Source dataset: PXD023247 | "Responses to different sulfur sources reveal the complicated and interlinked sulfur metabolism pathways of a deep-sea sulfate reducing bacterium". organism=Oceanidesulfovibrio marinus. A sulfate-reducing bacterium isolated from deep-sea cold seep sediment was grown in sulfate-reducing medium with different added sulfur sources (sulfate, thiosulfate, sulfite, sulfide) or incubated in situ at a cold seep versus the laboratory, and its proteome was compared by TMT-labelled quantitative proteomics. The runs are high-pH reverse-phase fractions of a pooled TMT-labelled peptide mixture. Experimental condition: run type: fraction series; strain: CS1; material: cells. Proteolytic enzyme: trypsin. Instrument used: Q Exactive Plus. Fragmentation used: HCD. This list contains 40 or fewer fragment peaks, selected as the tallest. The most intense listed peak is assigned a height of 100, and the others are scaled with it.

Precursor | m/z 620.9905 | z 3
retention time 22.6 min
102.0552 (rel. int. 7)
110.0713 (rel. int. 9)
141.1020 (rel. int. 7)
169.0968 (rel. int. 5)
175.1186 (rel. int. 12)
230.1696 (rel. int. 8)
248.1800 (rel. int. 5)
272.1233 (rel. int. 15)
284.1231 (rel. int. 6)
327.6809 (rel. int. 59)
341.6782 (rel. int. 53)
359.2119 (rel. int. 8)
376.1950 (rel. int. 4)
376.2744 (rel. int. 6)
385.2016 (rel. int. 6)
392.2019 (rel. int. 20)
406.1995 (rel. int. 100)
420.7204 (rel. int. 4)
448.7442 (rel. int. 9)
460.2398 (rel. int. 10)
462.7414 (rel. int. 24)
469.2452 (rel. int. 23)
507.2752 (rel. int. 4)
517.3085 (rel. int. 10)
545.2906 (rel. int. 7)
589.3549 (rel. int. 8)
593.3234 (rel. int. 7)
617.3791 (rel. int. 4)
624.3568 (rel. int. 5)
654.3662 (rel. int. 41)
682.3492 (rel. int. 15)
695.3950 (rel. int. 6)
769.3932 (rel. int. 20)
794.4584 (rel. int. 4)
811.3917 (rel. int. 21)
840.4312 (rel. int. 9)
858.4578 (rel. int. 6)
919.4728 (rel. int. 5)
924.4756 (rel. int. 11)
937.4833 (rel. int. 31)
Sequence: (tmt)-EWHELPAN(deam)HTLQR (confidence 99%)
Chemical formula: C80[13C]4H126N23[15N]O24; Calculated monoisotopic mass: 1859.9481 Da; Precursor error: +0.8 ppm; Matched intensity: 74%; Cleavages seen: 10 of 12; Protein: Formate dehydrogenase (DQK91_15335, A0A6P1ZEJ8); Location: 24-36; Precursor neutral mass: 1859.950 Da; Order not shown by the fragments: T10-Q12
Annotated peaks:
406.1995,b4(2+)
341.6782,b3(2+)
654.3662,y5
937.4833,y8
462.7414,b5(2+)
469.2452,y8(2+)
811.3917,b4
769.3932,y6
682.3492,b3
175.1186,y1
924.4756,b5
460.2398,y8-18(2+)
517.3085,y4
840.4312,y7
110.0713,H immonium
359.2119,b1
230.1696,intact tag
545.2906,b2
102.0552,E immonium
141.1020,int(PA-28)
385.2016,y6(2+)
284.1231,int(PAN(deam))
919.4728,y8-18
169.0968,int(PA)
420.7204,y7(2+)
376.1950,y6-18(2+)